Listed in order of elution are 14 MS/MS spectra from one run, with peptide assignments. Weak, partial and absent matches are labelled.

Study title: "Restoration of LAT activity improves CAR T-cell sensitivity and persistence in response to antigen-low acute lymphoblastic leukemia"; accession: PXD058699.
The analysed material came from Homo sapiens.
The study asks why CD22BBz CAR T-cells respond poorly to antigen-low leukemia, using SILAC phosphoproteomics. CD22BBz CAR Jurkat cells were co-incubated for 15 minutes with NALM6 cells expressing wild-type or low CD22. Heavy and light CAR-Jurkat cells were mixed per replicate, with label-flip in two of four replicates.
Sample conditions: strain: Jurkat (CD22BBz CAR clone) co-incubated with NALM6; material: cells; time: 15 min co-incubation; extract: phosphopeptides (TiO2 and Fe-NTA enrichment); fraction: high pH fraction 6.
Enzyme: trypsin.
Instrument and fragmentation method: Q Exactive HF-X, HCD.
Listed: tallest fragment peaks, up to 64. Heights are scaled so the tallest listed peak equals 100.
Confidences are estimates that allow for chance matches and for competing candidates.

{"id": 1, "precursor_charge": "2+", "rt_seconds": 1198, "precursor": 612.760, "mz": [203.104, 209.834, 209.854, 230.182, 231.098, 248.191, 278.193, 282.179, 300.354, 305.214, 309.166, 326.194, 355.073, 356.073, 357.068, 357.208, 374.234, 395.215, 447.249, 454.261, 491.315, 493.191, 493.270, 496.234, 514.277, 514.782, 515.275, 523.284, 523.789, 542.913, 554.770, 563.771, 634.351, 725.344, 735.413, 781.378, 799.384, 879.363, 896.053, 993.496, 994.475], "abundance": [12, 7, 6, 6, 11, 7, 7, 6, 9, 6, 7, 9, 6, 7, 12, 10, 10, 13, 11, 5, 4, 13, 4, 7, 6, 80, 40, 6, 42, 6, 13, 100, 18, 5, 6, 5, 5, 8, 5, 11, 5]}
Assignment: YR[Label:13C(6)]S[Phospho]PYS[Phospho]GPK[Label:2H(4)], confident, 99%
Peak identities:
parent-H3PO4²⁺ 563.771
y6-H3PO4 634.351
b3-H3PO4 395.215
b3 493.191
y4-H3PO4 374.234
b2 326.194
b7-H3PO4 879.363
y2 248.191
b2-NH3 309.166
y2-H2O 230.182
y3 305.214

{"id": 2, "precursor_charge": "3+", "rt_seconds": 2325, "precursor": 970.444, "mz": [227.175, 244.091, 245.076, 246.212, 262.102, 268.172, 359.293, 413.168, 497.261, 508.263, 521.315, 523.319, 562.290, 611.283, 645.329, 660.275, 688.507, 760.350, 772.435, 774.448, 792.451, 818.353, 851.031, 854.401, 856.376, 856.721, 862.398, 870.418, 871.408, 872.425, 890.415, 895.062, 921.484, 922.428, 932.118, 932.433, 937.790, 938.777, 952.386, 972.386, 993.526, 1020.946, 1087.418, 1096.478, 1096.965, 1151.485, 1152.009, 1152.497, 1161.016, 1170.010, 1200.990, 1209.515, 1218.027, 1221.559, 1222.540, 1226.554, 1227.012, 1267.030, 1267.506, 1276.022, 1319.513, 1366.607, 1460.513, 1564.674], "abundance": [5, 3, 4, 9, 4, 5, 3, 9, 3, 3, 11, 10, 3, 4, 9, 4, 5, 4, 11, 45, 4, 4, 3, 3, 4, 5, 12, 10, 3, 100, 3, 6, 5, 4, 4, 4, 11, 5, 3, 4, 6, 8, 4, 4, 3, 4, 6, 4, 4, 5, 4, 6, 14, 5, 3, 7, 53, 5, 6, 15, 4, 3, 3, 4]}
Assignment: LLK[Label:2H(4)]PGEEPSEYT[Phospho]DEEDTK[Label:2H(4)]DHNK[Label:2H(4)]QD, possible, 50%; alternatively LLK[Label:2H(4)]PGEEPS[Phospho]EYTDEEDTK[Label:2H(4)]DHNK[Label:2H(4)]QD, possible, 40%
These differ only in where the modification sits.
Peak identities for the leading candidate:
y21-H3PO4²⁺ 1227.012
y21²⁺ 1276.022
parent-H3PO4³⁺ 937.790
PGEE internal 413.168
y5 645.329
y17-H3PO4²⁺ 1020.946
y21-NH3²⁺ 1267.506
y8 993.526
y21-H2O²⁺ 1267.030
b2 227.175
y6 760.350
y2-NH3 245.076
y13-H3PO4 1564.674
y2 262.102
y8²⁺ 497.261
b3 359.293
y11 1366.607
y2-H2O 244.091
y4 508.263

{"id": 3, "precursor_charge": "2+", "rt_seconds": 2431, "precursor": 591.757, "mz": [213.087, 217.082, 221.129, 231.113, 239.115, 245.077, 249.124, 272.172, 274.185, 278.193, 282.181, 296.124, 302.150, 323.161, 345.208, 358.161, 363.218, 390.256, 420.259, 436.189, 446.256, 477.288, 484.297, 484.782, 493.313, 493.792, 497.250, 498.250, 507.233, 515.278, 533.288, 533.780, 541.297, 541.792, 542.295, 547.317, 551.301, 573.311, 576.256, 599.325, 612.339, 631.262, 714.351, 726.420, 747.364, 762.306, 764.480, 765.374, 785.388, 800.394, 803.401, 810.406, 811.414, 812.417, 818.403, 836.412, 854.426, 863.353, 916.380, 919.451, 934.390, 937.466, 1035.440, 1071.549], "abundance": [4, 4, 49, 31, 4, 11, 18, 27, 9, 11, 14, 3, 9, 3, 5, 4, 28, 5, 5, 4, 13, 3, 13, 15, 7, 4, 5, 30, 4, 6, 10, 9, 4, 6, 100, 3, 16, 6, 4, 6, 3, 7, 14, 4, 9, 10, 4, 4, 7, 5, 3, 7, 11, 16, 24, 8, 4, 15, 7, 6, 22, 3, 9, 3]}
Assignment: FTATMST[Phospho]PDK[Label:2H(4)], probable, 90%; alternatively FTATMS[Phospho]TPDK[Label:2H(4)], unlikely, 10%
These differ only in where the modification sits.
Peak identities for the leading candidate:
a2 221.129
b2-H2O 231.113
y3 363.218
y8 934.390
b2 249.124
y7 863.353
y4-H3PO4 446.256
y5-H3PO4 533.288
y6 762.306
b3-H2O 302.150
y9 1035.440
y8-H3PO4 836.412
y5 631.262
y8-H2O 916.380
y3-H2O 345.208
y7-H3PO4 765.374
y9-H3PO4 937.466

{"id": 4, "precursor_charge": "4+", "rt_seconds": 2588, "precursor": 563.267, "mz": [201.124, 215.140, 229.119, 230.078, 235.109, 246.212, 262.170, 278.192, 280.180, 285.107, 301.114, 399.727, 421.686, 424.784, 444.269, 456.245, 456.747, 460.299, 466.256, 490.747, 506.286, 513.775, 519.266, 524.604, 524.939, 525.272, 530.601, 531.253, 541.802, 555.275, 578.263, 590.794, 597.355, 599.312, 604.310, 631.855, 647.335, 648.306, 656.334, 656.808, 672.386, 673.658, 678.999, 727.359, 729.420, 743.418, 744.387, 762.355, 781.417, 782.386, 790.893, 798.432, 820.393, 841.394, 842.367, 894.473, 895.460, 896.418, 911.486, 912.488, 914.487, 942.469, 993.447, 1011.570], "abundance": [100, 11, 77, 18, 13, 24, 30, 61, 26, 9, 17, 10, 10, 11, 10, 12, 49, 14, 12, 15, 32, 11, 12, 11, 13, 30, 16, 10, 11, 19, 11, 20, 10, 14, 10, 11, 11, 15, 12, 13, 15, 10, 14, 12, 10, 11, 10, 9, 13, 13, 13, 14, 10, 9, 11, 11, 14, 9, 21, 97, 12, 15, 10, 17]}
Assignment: VELK[Label:2H(4)]S[Phospho]EANDAVNS[Phospho]STK[Label:2H(4)]EEK[Label:2H(4)], probable, 85%; alternatively VELK[Label:2H(4)]S[Phospho]EANDAVNSS[Phospho]TK[Label:2H(4)]EEK[Label:2H(4)], unlikely, 5%
These differ only in where the modification sits.
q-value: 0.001
Peak identities for the leading candidate:
a2 201.124
y8-H3PO4 912.488
b2 229.119
y8-H3PO4²⁺ 456.747
y9-H3PO4²⁺ 506.286
y2-H2O 262.170
y2 280.180
LK[Label:2H(4)] internal 246.212
y10²⁺ 590.794
y9²⁺ 555.275
ND internal 230.078
AND internal 301.114
y9-H3PO4 1011.570
b6-H3PO4 672.386
y11²⁺ 648.306
y11-H3PO4²⁺ 599.312
y7-H3PO4 798.432
y12-H3PO4²⁺ 656.334
b7-H3PO4 743.418
y10-H3PO4²⁺ 541.802
y8-NH3 993.447
y7-H3PO4²⁺ 399.727
y6 729.420
y7 896.418
b7 841.394

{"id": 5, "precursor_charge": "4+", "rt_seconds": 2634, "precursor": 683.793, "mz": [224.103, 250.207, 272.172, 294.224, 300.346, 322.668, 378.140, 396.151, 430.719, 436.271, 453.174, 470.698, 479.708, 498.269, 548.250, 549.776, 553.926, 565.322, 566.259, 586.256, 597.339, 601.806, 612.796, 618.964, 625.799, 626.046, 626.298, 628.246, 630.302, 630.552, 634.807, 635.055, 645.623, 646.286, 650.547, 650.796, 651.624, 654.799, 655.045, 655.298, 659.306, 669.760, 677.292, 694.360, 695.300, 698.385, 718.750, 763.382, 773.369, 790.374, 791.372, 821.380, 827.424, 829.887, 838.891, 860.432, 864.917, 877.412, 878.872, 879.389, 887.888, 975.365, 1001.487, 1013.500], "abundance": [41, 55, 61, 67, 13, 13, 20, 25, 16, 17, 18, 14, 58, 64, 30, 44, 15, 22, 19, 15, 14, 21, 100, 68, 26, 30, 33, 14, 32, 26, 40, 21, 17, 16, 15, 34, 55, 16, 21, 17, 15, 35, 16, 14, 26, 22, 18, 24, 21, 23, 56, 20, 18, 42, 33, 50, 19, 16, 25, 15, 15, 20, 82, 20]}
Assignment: EEHGIELS[Phospho]SPR[Label:13C(6)]HSDNPS[Phospho]EEGEVK[Label:2H(4)], possible, 45%; alternatively EEHGIELSS[Phospho]PR[Label:13C(6)]HSDNPS[Phospho]EEGEVK[Label:2H(4)], possible, 40%; alternatively EEHGIELSSPR[Label:13C(6)]HS[Phospho]DNPS[Phospho]EEGEVK[Label:2H(4)], unlikely, 10%
These differ only in where the modification sits.
Peak identities for the leading candidate:
y8²⁺ 479.708
y2 250.207
y8-H3PO4 860.432
b15-H3PO4²⁺ 838.891
b5-H2O 548.250
b6 695.300
b3 396.151
b15-H2O²⁺ 878.872
y7-H3PO4 763.382
b7-H2O 790.374
y5 565.322
b3-H2O 378.140
b5 566.259
b4 453.174
y4 436.271
b8-H3PO4 877.412
b6-H2O 677.292
y8-H3PO4²⁺ 430.719
b15²⁺ 887.888
parent-H3PO4⁴⁺ 659.306
y15²⁺ 879.389
y6 694.360
y8-H2O²⁺ 470.698

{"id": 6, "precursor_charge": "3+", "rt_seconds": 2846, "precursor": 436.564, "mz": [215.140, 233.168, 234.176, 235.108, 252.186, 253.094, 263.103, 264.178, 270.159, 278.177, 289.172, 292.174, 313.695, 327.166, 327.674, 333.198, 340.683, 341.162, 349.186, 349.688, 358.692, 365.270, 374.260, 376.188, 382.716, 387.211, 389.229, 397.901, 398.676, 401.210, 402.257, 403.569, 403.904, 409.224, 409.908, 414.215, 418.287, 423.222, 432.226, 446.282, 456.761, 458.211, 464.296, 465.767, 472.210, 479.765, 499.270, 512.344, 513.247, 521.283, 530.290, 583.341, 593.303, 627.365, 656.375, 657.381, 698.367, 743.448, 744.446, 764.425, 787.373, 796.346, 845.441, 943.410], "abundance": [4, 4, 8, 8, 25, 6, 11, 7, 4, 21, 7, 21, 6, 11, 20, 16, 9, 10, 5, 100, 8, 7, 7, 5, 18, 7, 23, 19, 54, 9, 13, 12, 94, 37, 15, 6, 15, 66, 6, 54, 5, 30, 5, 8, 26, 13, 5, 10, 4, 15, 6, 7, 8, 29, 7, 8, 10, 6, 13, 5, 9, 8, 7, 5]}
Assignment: R[Label:13C(6)]TS[Phospho]IHDFLTK[Label:2H(4)], probable, 85%; alternatively R[Label:13C(6)]T[Phospho]SIHDFLTK[Label:2H(4)], unlikely, 10%
These differ only in where the modification sits.
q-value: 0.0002
Peak identities for the leading candidate:
b6-H3PO4²⁺ 349.688
parent-H3PO4³⁺ 403.904
b7-H3PO4²⁺ 423.222
b4-H3PO4 446.282
b6²⁺ 398.676
y5 627.365
b7²⁺ 472.210
y2 252.186
b5-H3PO4²⁺ 292.174
y6²⁺ 382.716
b3-H3PO4 333.198
b8-H3PO4²⁺ 479.765
DF internal 263.103
b6-H3PO4 698.367
b5²⁺ 341.162
y2-H2O 234.176
b6 796.346
DF-CO internal 235.108
y3 365.270
b2 264.178
b7-H3PO4 845.441
b5-H3PO4 583.341
HD internal 253.094
b9-H3PO4²⁺ 530.290
y6 764.425
DFL internal 376.188
b7 943.410
LT internal 215.140
IHDF internal 513.247

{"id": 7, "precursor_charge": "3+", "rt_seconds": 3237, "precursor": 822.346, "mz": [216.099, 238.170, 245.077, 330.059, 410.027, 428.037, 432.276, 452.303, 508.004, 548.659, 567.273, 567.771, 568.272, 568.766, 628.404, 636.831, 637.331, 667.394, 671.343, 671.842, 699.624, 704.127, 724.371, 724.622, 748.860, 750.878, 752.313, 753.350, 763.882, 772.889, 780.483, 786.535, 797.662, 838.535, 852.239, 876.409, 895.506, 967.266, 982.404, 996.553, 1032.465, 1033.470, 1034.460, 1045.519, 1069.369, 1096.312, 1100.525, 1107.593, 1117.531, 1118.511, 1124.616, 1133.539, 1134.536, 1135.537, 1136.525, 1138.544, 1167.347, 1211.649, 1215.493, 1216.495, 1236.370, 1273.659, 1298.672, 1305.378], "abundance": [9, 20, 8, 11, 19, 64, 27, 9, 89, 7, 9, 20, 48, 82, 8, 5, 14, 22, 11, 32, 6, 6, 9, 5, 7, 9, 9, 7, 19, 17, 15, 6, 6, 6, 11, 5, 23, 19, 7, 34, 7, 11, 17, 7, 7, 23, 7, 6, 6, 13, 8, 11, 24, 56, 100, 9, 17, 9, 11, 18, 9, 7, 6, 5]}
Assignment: DSHS[Phospho]SEEDEASSQTDLSQTISK[Label:2H(4)], possible, 40%; alternatively DS[Phospho]HSSEEDEASSQTDLSQTISK[Label:2H(4)], unlikely, 30%; alternatively DSHSS[Phospho]EEDEASSQTDLSQTISK[Label:2H(4)], unlikely, 30%
These differ only in where the modification sits.
Peak identities for the leading candidate:
y9 996.553
b9 1096.312
y8 895.506
y6 667.394
y2 238.170
b8 967.266
b10 1167.347
y7 780.483
b7 852.239
b11-H2O 1236.370
y4 452.303
y11 1211.649
y10 1124.616
b10-H3PO4 1069.369
b9²⁺ 548.659
y12 1298.672
y10-NH3 1107.593

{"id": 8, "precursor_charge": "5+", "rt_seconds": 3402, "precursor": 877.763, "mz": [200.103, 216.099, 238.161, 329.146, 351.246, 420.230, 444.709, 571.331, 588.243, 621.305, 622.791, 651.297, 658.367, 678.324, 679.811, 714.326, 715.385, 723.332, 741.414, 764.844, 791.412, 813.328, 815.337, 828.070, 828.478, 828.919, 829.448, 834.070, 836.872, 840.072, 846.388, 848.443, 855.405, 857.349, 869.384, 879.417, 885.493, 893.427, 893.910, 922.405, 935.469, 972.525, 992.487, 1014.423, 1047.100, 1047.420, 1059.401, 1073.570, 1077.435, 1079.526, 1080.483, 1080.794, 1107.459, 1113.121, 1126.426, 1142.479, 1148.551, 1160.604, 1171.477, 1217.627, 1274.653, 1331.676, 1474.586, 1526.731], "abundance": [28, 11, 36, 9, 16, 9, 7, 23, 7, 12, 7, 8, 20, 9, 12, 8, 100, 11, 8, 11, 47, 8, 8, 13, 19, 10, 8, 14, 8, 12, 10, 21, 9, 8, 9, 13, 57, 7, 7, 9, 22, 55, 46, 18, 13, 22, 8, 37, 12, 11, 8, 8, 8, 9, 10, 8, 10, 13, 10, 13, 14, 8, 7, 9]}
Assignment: AQEC[Carbamidomethyl]VSQASSPTPPHGY[Phospho]AHQPALMHSESMEEDC[Carbamidomethyl]SC[Carbamidomethyl]EGAK[Label:2H(4)], unlikely, 25%; alternatively AQEC[Carbamidomethyl]VSQASSPTPPHGYAHQPALMHSES[Phospho]MEEDC[Carbamidomethyl]SC[Carbamidomethyl]EGAK[Label:2H(4)], unlikely, 10%; alternatively AQEC[Carbamidomethyl]VSQASS[Phospho]PTPPHGYAHQPALMHSESMEEDC[Carbamidomethyl]SC[Carbamidomethyl]EGAK[Label:2H(4)], unlikely, 10%; alternatively AQEC[Carbamidomethyl]VSQASSPTPPHGYAHQPALMHS[Phospho]ESMEEDC[Carbamidomethyl]SC[Carbamidomethyl]EGAK[Label:2H(4)], unlikely, 10%
These differ only in where the modification sits.
Peak identities for the leading candidate:
b2 200.103
y27³⁺ 1047.100
y19-H2O²⁺ 1077.435
b3 329.146
y29³⁺ 1113.121
b8-NH3 857.349
y9 1059.401
y7 815.337
b20²⁺ 1107.459
b5 588.243

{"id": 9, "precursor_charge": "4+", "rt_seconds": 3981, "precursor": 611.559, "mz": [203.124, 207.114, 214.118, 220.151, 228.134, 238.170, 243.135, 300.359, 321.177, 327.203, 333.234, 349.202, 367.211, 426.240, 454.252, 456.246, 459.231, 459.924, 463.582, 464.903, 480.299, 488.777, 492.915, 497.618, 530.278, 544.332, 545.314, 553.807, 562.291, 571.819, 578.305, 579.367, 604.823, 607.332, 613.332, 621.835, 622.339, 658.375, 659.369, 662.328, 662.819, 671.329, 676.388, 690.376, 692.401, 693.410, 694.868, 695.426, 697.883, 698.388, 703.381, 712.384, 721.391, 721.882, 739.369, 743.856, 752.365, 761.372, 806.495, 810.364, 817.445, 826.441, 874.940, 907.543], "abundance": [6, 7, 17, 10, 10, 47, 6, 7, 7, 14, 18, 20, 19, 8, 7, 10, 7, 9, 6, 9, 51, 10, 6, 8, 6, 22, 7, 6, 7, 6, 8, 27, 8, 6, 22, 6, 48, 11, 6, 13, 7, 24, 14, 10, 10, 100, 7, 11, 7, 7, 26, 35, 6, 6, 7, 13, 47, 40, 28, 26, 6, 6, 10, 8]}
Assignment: GR[Label:13C(6)]LPNNSS[Phospho]R[Label:13C(6)]PST[Phospho]PTINVLESK[Label:2H(4)], unlikely, 25%; alternatively GR[Label:13C(6)]LPNNS[Phospho]SR[Label:13C(6)]PST[Phospho]PTINVLESK[Label:2H(4)], unlikely, 25%; alternatively GR[Label:13C(6)]LPNNSS[Phospho]R[Label:13C(6)]PS[Phospho]TPTINVLESK[Label:2H(4)], unlikely, 20%; alternatively GR[Label:13C(6)]LPNNS[Phospho]SR[Label:13C(6)]PS[Phospho]TPTINVLESK[Label:2H(4)], unlikely, 20%
These differ only in where the modification sits.
Peak identities for the leading candidate:
y6 693.410
y4 480.299
y2 238.170
y7 806.495
y5 579.367
b14-H2O²⁺ 810.364
b12-H3PO4²⁺ 671.329
b5 544.332
y3-H2O 349.202
y3 367.211
b3 333.234
NV internal 214.118
INV internal 327.203
y6-NH3 676.388
b6 658.375
b2 220.151
b9-H3PO4²⁺ 488.777
NVLE internal 456.246
IN internal 228.134
y8 907.543
b6-NH3²⁺ 321.177
b2-NH3 203.124
LE internal 243.135

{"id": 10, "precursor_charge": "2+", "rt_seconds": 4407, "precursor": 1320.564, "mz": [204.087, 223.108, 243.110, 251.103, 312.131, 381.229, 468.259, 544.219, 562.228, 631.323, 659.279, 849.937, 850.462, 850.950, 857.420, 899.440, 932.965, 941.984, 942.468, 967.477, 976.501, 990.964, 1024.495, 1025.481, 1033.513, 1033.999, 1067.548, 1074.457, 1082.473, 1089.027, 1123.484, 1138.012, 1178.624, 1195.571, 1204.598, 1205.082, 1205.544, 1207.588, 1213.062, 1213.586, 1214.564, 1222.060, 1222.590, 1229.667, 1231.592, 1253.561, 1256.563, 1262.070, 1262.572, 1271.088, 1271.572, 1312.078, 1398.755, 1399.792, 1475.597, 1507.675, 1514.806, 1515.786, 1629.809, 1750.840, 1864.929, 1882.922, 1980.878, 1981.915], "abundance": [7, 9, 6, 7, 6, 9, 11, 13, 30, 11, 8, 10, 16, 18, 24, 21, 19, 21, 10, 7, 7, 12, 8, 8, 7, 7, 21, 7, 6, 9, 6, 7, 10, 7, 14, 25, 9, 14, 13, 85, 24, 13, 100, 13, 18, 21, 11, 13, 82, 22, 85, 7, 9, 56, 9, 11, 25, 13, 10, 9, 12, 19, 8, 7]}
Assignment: SYQNS[Phospho]PSS[Phospho]DDGIR[Label:13C(6)]PLPEYSTEK[Label:2H(4)], likely, 80%; alternatively SYQNS[Phospho]PS[Phospho]SDDGIR[Label:13C(6)]PLPEYSTEK[Label:2H(4)], unlikely, 20%
These differ only in where the modification sits.
Peak identities for the leading candidate:
parent-H3PO4²⁺ 1271.572
y12 1399.792
b5-H3PO4 562.228
y13 1514.806
y7 857.420
y9 1067.548
y17-H3PO4²⁺ 941.984
y17-H3PO4 1882.922
y10 1229.667
y17²⁺ 990.964
y5 631.323
y4 468.259
y14 1629.809
y15-H3PO4²⁺ 849.937
b13-H3PO4 1475.597
a2 223.108
y3 381.229
y18-H3PO4²⁺ 1025.481
b6-H3PO4 659.279
b2 251.103
y18²⁺ 1074.457

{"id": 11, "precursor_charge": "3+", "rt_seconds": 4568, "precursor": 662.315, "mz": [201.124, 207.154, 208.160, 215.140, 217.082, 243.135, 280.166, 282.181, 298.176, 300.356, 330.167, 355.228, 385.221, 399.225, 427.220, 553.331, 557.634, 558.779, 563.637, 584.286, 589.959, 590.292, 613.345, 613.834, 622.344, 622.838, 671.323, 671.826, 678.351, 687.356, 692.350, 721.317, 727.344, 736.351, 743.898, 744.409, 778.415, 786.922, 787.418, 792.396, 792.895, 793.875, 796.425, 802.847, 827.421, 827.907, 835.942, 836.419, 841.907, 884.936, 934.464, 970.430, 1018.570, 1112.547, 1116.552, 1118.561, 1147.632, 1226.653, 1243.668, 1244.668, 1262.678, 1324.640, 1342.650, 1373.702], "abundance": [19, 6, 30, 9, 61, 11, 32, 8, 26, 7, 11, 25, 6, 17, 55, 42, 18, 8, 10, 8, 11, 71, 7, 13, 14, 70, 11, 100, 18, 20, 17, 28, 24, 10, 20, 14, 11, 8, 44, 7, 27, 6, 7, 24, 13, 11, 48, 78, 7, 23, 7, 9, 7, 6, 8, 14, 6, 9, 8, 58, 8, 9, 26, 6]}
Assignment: SEPSLEPESFR[Label:13C(6)]S[Phospho]PTFGK[Label:2H(4)], probable, 90%; alternatively SEPSLEPES[Phospho]FR[Label:13C(6)]SPTFGK[Label:2H(4)], unlikely, 10%
These differ only in where the modification sits.
Peak identities for the leading candidate:
y11²⁺ 671.826
y15³⁺ 590.292
y11-H3PO4²⁺ 622.838
b2 217.082
y11-H3PO4 1244.668
EPSL internal 427.220
y15-H3PO4²⁺ 835.942
y14-H3PO4²⁺ 787.418
y5 553.331
PSL-H2O internal 280.166
y2 208.160
y13²⁺ 792.895
y11 1342.650
PSL internal 298.176
y3 355.228
y12-H2O²⁺ 727.344
y15²⁺ 884.936
y12-H3PO4²⁺ 687.356
y13-H3PO4²⁺ 743.898
SL internal 201.124
LE internal 243.135
SLE internal 330.167
y12²⁺ 736.351
LE-CO internal 215.140
y11-H2O 1324.640
y9 1116.552
y9²⁺ 558.779
y9-H3PO4 1018.570

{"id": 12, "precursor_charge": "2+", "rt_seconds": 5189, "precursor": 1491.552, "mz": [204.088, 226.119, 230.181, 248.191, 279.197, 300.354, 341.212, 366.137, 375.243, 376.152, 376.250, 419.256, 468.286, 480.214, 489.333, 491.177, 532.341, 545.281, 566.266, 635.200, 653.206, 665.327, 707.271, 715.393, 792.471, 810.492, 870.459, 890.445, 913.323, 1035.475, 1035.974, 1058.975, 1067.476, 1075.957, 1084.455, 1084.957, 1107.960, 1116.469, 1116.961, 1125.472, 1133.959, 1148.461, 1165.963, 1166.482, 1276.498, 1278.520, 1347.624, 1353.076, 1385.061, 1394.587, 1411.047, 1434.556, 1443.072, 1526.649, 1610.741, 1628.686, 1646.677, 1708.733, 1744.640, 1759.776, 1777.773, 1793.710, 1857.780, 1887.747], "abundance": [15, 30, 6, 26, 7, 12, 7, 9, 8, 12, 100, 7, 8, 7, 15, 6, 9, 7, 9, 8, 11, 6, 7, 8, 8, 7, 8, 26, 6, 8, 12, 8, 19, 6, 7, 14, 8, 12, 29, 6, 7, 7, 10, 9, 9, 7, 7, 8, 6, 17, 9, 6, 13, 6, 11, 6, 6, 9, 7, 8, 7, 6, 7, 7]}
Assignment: DGDSYDPYDFS[Phospho]DTEEEM[Oxidation]PQVHT[Phospho]PK[Label:2H(4)], possible, 50%; alternatively DGDSYDPYDFSDT[Phospho]EEEM[Oxidation]PQVHT[Phospho]PK[Label:2H(4)], unlikely, 30%; alternatively DGDSYDPY[Phospho]DFSDTEEEM[Oxidation]PQVHT[Phospho]PK[Label:2H(4)], unlikely, 5%
These differ only in where the modification sits.
Peak identities for the leading candidate:
y7 890.445
y2 248.191
y18-H3PO4²⁺ 1116.469
b6 653.206
y4 566.266
y7-H3PO4 792.471
y4-H3PO4 468.286
b6-H2O 635.200
y2-H2O 230.181
b8 913.323
y5 665.327

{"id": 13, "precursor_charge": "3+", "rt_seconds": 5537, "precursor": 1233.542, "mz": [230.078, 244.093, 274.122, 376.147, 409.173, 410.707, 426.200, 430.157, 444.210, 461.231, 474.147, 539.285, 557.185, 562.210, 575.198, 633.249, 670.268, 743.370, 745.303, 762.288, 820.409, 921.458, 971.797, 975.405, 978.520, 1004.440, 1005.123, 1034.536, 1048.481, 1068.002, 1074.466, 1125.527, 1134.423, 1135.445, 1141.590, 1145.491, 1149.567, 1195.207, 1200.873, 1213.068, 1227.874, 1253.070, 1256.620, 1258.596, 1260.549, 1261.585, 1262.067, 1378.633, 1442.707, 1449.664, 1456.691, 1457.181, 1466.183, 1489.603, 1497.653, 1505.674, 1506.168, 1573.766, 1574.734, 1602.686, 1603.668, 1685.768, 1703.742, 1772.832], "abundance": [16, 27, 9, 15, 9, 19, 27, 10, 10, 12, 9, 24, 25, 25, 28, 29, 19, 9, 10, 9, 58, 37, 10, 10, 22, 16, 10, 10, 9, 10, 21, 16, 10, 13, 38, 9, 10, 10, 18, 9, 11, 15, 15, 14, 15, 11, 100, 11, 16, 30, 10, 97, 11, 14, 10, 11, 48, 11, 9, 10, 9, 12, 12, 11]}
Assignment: DENDTIPSVDTSR[Label:13C(6)]S[Phospho]PC[Carbamidomethyl]HQMSVDYPESEEILR[Label:13C(6)], possible, 45%; alternatively DENDTIPS[Phospho]VDTSR[Label:13C(6)]SPC[Carbamidomethyl]HQMSVDYPESEEILR[Label:13C(6)], unlikely, 20%; alternatively DENDTIPSVDTS[Phospho]R[Label:13C(6)]SPC[Carbamidomethyl]HQMSVDYPESEEILR[Label:13C(6)], unlikely, 15%; alternatively DENDTIPSVDT[Phospho]SR[Label:13C(6)]SPC[Carbamidomethyl]HQMSVDYPESEEILR[Label:13C(6)], unlikely, 10%
These differ only in where the modification sits.
Peak identities for the leading candidate:
y25-H3PO4²⁺ 1457.181
y25²⁺ 1506.168
y9 1141.590
b5 575.198
b5-H2O 557.185
y8 978.520
b6-H2O 670.268
parent-H3PO4³⁺ 1200.873
y12 1442.707
y10 1256.620
b14-H3PO4 1505.674
parent-NH3³⁺ 1227.874
y13 1573.766
NDTI internal 444.210
y30³⁺ 1195.207
y25-NH3²⁺ 1497.653
y17²⁺ 1048.481
b14 1603.668
b4 474.147

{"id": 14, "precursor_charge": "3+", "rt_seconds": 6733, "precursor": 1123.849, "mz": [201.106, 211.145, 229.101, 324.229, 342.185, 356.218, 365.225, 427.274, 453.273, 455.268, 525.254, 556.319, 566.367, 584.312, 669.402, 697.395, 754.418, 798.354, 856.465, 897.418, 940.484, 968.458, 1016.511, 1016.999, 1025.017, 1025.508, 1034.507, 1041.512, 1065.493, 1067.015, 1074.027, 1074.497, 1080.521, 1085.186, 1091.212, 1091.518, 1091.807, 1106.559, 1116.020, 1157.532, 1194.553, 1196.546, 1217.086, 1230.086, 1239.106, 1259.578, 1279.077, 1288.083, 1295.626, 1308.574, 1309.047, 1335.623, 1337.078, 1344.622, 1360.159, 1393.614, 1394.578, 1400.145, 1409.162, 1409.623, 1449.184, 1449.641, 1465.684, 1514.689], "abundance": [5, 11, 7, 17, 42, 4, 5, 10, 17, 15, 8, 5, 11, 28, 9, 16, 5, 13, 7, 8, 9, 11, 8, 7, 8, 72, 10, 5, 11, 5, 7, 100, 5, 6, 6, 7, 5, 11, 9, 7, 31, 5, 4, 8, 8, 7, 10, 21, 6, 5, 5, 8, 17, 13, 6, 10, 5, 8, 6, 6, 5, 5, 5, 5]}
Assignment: MPLLELGGETT[Phospho]PPLSTER[Label:13C(6)]S[Phospho]PEAVGSEC[Carbamidomethyl]PSR[Label:13C(6)], likely, 65%; alternatively MPLLELGGETT[Phospho]PPLS[Phospho]TER[Label:13C(6)]SPEAVGSEC[Carbamidomethyl]PSR[Label:13C(6)], unlikely, 20%; alternatively MPLLELGGETT[Phospho]PPLST[Phospho]ER[Label:13C(6)]SPEAVGSEC[Carbamidomethyl]PSR[Label:13C(6)], unlikely, 10%
These differ only in where the modification sits.
Peak identities for the leading candidate:
y19²⁺ 1074.497
y19-H3PO4²⁺ 1025.508
b3 342.185
y11 1194.553
b5 584.312
y24-H3PO4²⁺ 1288.083
PLL internal 324.229
PLLE internal 453.273
y24²⁺ 1337.078
b6 697.395
b4 455.268
y25-H3PO4²⁺ 1344.622
y7 798.354
PL internal 211.145
y19-H2O²⁺ 1065.493
y9 968.458
a4 427.274
y25²⁺ 1393.614
b9 940.484
a6 669.402
y20-H3PO4²⁺ 1116.020
y4 525.254
y8 897.418
y23-H3PO4²⁺ 1259.578
b2 229.101
b7 754.418
a2 201.106
y3 365.225
y27-H3PO4²⁺ 1465.684
a5 556.319
y27²⁺ 1514.689
LLE internal 356.218